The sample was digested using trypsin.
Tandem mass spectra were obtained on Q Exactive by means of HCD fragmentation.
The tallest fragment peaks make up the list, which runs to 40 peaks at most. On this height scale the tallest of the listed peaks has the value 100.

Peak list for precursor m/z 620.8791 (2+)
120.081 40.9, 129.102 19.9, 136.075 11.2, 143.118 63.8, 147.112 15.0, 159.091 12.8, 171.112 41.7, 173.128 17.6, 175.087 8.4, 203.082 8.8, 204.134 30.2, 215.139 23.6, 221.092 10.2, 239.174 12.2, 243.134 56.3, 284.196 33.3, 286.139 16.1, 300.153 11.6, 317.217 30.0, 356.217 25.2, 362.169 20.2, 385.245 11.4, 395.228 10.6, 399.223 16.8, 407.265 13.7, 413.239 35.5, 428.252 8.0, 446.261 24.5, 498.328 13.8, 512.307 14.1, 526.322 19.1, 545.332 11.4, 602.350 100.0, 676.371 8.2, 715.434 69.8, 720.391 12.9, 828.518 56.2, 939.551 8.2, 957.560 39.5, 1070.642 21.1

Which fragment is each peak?
y1 +K at 147.112 | y2 +G at 204.134 | y3 +I at 317.217 | y4 +E at 446.261 | y5 +V at 545.332 | y6 +G at 602.350 | y7 +I at 715.434 | y8 +L at 828.518 | y9 +E at 957.560 | y10 +L at 1070.642 | b2 +GI at 171.112 | b3 +L at 284.196 | b4 +E at 413.239 | b5 +L at 526.322 | y1-18 at 129.102 | y4-18 at 428.252 | y9-18 at 939.551 | b4-18 at 395.228 | a2 at 143.118 | a4 at 385.245 | a5 at 498.328 | internal LE-28 at 215.139 | internal LE at 243.134 | internal GVE at 286.139 | internal EIG at 300.153 | internal ILE at 356.217 | internal IGVE at 399.223

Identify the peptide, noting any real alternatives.
GILELIGVEIGK
Posterior probability: 99%

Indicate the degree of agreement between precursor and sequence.
The calculated m/z is 620.8792, so the error is -0.2 ppm.